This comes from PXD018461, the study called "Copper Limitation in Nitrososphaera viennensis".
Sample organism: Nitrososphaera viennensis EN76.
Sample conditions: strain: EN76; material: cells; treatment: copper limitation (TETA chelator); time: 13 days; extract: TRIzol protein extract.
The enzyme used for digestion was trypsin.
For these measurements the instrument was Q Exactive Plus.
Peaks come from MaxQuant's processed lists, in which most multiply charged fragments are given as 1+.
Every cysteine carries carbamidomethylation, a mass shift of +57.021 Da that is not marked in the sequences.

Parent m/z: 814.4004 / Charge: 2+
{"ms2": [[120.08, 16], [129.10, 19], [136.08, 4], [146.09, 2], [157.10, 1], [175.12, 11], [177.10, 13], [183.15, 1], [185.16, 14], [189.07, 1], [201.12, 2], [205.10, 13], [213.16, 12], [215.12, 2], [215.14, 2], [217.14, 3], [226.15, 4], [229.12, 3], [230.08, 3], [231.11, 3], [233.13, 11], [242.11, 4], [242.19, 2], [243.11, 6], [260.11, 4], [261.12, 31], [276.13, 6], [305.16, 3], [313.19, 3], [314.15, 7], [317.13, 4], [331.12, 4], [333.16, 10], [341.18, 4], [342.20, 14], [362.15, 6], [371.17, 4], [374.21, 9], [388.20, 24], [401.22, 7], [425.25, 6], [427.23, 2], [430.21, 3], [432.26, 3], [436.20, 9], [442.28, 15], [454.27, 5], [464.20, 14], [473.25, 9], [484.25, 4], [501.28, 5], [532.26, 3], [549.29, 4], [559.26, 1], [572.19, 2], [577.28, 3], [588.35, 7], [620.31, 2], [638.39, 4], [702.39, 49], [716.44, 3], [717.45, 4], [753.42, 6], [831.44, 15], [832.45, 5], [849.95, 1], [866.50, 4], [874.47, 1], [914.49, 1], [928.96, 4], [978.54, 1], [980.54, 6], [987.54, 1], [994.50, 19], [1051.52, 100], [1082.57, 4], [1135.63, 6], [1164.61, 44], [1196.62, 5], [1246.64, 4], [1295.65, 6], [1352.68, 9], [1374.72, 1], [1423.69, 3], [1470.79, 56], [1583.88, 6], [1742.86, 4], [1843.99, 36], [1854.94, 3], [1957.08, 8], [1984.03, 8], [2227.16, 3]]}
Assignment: GFAGMIGYEPYPGIR
Reliability: 99%
Theoretical neutral mass: 1626.7864 Da; Cleavages seen: 10 of 14; Source protein: Glutamyl-tRNA(Gln) amidotransferase subunit E (gatE, A0A060HG15); Position in protein: 329-343; Precursor neutral mass: 1626.786 Da
Annotation: 120.08 imm(F); 136.08 imm(Y); 175.12 y(1); 177.10 a(2); 189.07 GM internal; 205.10 b(2); 233.13 PY-CO internal; 260.11 AGM internal; 261.12 PY internal; 276.13 b(3); 305.16 a(4); 333.16 b(4); 425.25 y(4)-NH3; 436.20 a(5); 442.28 y(4); 464.20 b(5); 549.29 a(6); 577.28 b(6); 702.39 y(6); 831.44 y(7); 994.50 y(8); 1051.52 y(9); 1164.61 y(10); 1295.65 y(11); 1352.68 y(12); 1423.69 y(13)